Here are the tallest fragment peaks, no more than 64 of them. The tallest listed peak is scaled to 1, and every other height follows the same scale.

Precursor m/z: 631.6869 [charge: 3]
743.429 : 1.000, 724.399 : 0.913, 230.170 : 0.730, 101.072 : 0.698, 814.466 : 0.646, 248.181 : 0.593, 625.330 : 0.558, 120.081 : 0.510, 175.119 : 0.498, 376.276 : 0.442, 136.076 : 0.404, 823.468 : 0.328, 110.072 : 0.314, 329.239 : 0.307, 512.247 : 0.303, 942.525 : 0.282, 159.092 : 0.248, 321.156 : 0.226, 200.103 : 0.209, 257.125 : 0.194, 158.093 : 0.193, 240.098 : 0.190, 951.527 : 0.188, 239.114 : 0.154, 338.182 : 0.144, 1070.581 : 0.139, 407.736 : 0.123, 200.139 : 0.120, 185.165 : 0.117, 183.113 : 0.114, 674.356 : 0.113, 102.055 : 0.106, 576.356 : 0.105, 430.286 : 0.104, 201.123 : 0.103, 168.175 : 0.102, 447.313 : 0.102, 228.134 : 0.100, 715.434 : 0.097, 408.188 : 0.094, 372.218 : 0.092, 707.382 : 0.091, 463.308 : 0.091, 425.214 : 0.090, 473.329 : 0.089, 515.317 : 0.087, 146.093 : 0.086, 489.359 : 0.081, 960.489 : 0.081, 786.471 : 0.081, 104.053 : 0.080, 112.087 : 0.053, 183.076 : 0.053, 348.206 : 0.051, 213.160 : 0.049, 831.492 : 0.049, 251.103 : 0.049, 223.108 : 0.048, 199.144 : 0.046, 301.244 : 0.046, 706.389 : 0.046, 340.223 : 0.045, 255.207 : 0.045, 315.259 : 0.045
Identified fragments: y1 at 175.12 | y2 at 338.18 | y3 at 425.21 | y4 at 512.25 | y5 at 625.33 | y6 at 724.40 | y7 at 823.47 | y8 at 951.53 | b1 at 329.24 | b2 at 515.32 | b4 at 743.43 | b5 at 814.47 | b6 at 942.53 | b7 at 1070.58 | y1-NH3 at 158.09 | y2-NH3 at 321.16 | y3-NH3 at 408.19 | y6-H2O at 706.39 | a1 at 301.24 | a4 at 715.43 | a5 at 786.47 | internal-LS-H2O at 183.11 | internal-VL-CO at 185.17 | internal-VV at 199.14 | internal-AQ at 200.10 | internal-QV-CO at 200.14 | internal-LS at 201.12 | internal-VL at 213.16 | internal-SY-CO at 223.11 | internal-QV at 228.13 | internal-SY at 251.10 | internal-QQ at 257.13 | imm Q at 101.07 | imm R-NH3 at 112.09 | imm Y at 136.08 | imm W at 159.09 | intact tag at 230.17
Ranked matches: {"[TMT6plex]-VWDLAQQVVLSSYR": 0.99}
Molecular formula: C84[13C]4H138N21[15N]O24
Monoisotopic mass: 1892.0359 Da
Precursor error: +1.6 ppm
Backbone bonds with an ion: 12 of 13
Observed mass: 1892.039 Da
Order taken from the database: D3-L4

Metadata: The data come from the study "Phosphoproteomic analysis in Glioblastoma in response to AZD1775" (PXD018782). Taxon: Homo sapiens. Digest: trypsin. Which fragmentation method? HCD.